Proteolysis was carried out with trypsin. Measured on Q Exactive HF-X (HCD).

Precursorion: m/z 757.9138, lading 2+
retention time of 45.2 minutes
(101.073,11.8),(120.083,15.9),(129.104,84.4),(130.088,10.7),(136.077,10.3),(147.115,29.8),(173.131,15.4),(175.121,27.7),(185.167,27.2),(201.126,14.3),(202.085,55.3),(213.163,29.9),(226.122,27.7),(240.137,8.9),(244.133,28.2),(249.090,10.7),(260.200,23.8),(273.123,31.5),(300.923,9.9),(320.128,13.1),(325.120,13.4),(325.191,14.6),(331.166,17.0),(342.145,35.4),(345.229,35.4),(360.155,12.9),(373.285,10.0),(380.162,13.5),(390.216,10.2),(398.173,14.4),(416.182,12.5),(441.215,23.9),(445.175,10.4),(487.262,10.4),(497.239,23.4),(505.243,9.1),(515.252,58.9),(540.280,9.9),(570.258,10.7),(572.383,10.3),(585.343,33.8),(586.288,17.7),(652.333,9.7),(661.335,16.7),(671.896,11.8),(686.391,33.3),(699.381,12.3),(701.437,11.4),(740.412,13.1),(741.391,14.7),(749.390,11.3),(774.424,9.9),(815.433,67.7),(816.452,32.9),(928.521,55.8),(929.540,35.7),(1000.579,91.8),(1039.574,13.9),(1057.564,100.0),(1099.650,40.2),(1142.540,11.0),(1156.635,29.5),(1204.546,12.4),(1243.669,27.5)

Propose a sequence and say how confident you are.
GDDKVALDEAQILK
Confidence in the match: very strong

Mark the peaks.
ion	m/z
imm. Q	101.073
y1-H2O	129.104
y1-NH3	130.088
y1	147.115
y2	260.200
y3	373.285
b4-H2O	398.173
b4	416.182
b5-H2O	497.239
b5	515.252
y5	572.383
b6	586.288
y12²⁺	671.896
b7	699.381
y7	816.452
y8	929.540
y9	1000.579
y10	1099.650
b11	1142.540

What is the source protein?
ATP-binding cassette domain-containing protein (KII88_00350, A0AB35FWN8, Leuconostoc gelidum), residues 234 to 247; number of other genes with the same peptide: 1.